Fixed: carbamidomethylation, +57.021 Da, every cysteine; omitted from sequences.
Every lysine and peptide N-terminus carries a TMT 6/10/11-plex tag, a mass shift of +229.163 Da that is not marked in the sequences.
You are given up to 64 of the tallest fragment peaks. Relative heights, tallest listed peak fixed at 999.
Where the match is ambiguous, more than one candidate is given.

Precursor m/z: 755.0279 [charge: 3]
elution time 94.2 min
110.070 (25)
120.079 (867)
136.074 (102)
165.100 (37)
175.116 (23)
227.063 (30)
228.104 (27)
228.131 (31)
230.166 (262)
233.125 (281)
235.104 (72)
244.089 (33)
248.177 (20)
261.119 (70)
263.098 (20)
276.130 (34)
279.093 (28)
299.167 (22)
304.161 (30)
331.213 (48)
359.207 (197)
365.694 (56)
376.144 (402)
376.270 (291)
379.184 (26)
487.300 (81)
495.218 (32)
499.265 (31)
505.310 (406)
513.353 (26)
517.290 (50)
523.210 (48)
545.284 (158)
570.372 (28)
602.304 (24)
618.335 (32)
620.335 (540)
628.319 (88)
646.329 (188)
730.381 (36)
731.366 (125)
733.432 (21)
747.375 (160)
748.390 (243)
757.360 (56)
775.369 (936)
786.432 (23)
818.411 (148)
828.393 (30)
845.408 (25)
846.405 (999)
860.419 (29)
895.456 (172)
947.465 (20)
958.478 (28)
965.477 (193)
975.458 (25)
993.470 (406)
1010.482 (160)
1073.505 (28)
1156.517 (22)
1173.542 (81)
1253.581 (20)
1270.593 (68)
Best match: EWTEAFPYDFQDEK
How sure: 0.99
Calculated monoisotopic mass: 2262.0887 Da; Error: -11.8 ppm; Bonds covered: 13 of 13; Precursor neutral mass: 2262.062 Da
Ions assigned: {"120.079": "imm F", "136.074": "imm Y", "230.166": "cleaved tag", "233.125": "int PY-CO", "235.104": "int DF-CO", "244.089": "int QD", "261.119": "int PY", "263.098": "int DF", "276.130": "int FQ", "279.093": "int YD", "331.213": "a1", "359.207": "b1", "365.694": "y4-H2O++", "376.144": "int PYD", "376.270": "y1", "487.300": "y2-H2O", "505.310": "y2", "517.290": "a2", "523.210": "int FPYD", "545.284": "b2", "618.335": "a3", "620.335": "y3", "628.319": "b3-H2O", "646.329": "b3", "730.381": "y4-H2O", "731.366": "y4-NH3", "747.375": "a4", "748.390": "y4", "757.360": "b4-H2O", "775.369": "b4", "818.411": "a5", "828.393": "b5-H2O", "846.405": "b5", "895.456": "y5", "965.477": "a6", "975.458": "b6-H2O", "993.470": "b6", "1010.482": "y6", "1156.517": "y7-NH3", "1173.542": "y7", "1253.581": "b8", "1270.593": "y8"}

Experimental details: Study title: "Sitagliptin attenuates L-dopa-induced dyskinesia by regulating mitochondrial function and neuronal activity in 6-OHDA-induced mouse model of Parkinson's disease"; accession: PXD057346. This one is from Mus musculus. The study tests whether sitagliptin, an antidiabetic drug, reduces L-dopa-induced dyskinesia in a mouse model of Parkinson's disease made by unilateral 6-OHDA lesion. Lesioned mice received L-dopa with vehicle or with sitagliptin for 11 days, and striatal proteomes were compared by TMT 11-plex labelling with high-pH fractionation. Sample conditions: run type: fraction series; material: striatum; mixed conditions: vehicle + L-dopa and sitagliptin + L-dopa; fraction: fraction 11. The sample was digested using trypsin. The spectra come from Orbitrap Exploris 240, and fragmentation was by HCD.